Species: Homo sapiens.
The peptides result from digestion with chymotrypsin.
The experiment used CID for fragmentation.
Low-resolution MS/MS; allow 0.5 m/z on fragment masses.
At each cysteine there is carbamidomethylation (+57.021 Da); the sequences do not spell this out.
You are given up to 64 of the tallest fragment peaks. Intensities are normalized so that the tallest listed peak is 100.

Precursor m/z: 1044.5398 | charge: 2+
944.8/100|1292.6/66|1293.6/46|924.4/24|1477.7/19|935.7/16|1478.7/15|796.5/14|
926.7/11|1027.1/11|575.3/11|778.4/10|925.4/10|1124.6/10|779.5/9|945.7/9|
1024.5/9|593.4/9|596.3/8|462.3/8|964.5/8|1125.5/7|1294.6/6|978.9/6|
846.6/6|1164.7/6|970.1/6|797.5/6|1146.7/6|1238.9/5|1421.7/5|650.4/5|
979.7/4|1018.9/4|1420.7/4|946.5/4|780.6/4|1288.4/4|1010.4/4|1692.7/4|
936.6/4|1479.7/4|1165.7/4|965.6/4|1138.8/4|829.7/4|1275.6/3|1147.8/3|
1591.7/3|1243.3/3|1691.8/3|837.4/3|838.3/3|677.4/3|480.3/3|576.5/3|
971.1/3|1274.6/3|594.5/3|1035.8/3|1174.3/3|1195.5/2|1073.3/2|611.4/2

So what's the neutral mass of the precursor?
Neutral mass: 2087.065 Da; formula: (m/z − 1.00728) × 2.

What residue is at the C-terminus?
Leucine or isoleucine, written L/I.

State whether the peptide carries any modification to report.
No, nothing to report.

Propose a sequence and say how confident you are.
SLPVTLGQPASISCRSSQSL
How sure: 99%
Close rivals: n/a

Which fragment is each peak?
b5-H2O: 480.3
b6-H2O: 593.4
b6-H2O 13C: 594.5
b6: 611.4
b7-H2O: 650.4
y6: 677.4
b8-H2O: 778.4
b8: 796.5
b8 13C: 797.5
y7: 837.4
y16^2: 846.6
y8: 924.4
y8 13C: 925.4
b18-H2O^2: 926.7
b18^2 or y18-H2O^2: 935.7
y18^2: 944.8
b10: 964.5
b10 13C: 965.6
y10: 1124.6
y10 13C: 1125.5
b12-H2O: 1146.7
b12: 1164.7
b12 13C: 1165.7
y12-H2O: 1274.6
y12-NH3: 1275.6
y12: 1292.6
y12 13C: 1293.6
y13: 1420.7
y14: 1477.7
y14 13C: 1478.7
y16: 1691.8
y16 13C: 1692.7